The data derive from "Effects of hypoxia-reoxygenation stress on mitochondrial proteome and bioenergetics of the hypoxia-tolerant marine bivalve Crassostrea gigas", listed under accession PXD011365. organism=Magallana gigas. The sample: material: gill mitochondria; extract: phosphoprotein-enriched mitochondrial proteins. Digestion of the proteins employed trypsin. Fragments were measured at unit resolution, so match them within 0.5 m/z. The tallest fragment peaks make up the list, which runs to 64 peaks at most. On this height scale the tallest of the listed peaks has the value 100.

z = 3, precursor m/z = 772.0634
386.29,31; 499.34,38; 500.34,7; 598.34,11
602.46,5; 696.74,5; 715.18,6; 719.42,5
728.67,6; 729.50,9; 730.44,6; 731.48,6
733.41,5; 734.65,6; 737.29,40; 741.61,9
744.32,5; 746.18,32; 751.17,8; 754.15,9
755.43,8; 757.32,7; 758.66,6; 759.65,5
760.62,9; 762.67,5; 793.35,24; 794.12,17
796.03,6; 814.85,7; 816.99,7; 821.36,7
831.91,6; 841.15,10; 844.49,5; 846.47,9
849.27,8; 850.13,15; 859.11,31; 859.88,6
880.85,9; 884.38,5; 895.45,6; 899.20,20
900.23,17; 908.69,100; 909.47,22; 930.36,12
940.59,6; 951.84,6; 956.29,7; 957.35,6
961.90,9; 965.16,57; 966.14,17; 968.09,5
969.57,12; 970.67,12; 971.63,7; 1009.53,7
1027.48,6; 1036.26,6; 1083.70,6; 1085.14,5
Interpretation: EM(+15.99)VEDIIAEQIANIMVLPNR - 90%
Modified residues: oxidation on M2
Calculated mass: 2313.1709 Da
Precursor mass error: -1.1 ppm
Observed mass: 2313.168 Da
Peaks accounted for: 386.29 (y3), 499.34 (y4), 500.34 (y4 isotope), 598.34 (y5), 729.50 (y6), 733.41 (b6), 737.29 (b13 2+), 793.35 (b14 2+), 846.47 (b7), 850.13 (b15-H2O 2+), 859.11 (b15 2+), 908.69 (b16 2+), 965.16 (b17 2+), 1027.48 (y9)